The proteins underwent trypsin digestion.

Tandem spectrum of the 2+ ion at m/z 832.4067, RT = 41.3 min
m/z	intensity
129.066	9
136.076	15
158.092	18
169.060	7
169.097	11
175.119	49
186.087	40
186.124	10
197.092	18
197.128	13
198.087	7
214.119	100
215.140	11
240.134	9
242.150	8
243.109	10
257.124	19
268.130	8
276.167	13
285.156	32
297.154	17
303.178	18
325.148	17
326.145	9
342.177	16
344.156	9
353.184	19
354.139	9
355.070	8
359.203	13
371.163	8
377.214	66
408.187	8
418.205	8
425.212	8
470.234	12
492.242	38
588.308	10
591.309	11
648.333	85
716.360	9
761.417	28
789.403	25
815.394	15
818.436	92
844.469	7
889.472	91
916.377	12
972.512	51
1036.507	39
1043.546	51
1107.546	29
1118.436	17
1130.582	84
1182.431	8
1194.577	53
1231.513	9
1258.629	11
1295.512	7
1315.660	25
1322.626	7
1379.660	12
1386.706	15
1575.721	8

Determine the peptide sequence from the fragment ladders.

For the precursor at m/z 832.4067 in charge state 2+, the neutral mass is 1662.799 Da.

y series (read from the C-terminus; start 19.018, water plus a proton):
y1 175.119: +156.101 = R
y2 276.167: +101.048 = T
y3 377.214: +101.047 = T
y4 492.242: +115.028 = D
y5 591.309: +99.067 = V
y6 648.333: +57.024 = G
y7 761.417: +113.084 = L/I
y8 818.436: +57.019 = G
y9 889.472: +71.036 = A
y10 1036.507: +147.035 = M(+15.99)
y11 1107.546: +71.039 = A
y12 1194.577: +87.031 = S
y13 1322.626: +128.049 = Q
y14 1379.660: +57.034 = G
Mass difference, last y ion to MH+: 284.15 = a gap consistent with F + H, or Q + R

We read the b series from the N-terminus, starting from a proton (1.007):
b2 214.119: +213.112 = a gap consistent with G + R, or N + V
b3 285.156: +71.037 = A
b4 342.177: +57.021 = G
b5 470.234: +128.057 = Q

Reading, N- to C-terminus: [gap 213.112]AGQSAM[Oxidation]AGLGVDTTR (unresolved stretches are given as masses). Each L may be isoleucine.

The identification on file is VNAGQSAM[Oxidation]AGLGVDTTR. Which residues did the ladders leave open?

- VN: calculated 213.111, observed 213.112
The peptide's calculated mass is 1662.800 Da.

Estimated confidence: high, 99%
Fragment assignments:
| m/z | ion |
|---|---|
| 129.066 | AG internal |
| 158.092 | y1-NH3 |
| 175.119 | y1 |
| 186.087 | NA internal |
| 186.124 | a2 |
| 197.092 | b2-NH3 |
| 214.119 | b2 |
| 242.150 | AGL internal |
| 243.109 | NAG internal |
| 257.124 | AGQ internal |
| 268.130 | b3-NH3 |
| 276.167 | y2 |
| 285.156 | b3 |
| 325.148 | b4-NH3 |
| 342.177 | b4 |
| 344.156 | AGQS internal |
| 359.203 | y3-H2O |
| 377.214 | y3 |
| 470.234 | b5 |
| 492.242 | y4 |
| 591.309 | y5 |
| 648.333 | y6 |
| 761.417 | y7 |
| 818.436 | y8 |
| 889.472 | y9 |
| 972.512 | y10-CH4SO |
| 1036.507 | y10 |
| 1043.546 | y11-CH4SO |
| 1107.546 | y11 |
| 1130.582 | y12-CH4SO |
| 1194.577 | y12 |
| 1258.629 | y13-CH4SO |
| 1315.660 | y14-CH4SO |
| 1322.626 | y13 |
| 1379.660 | y14 |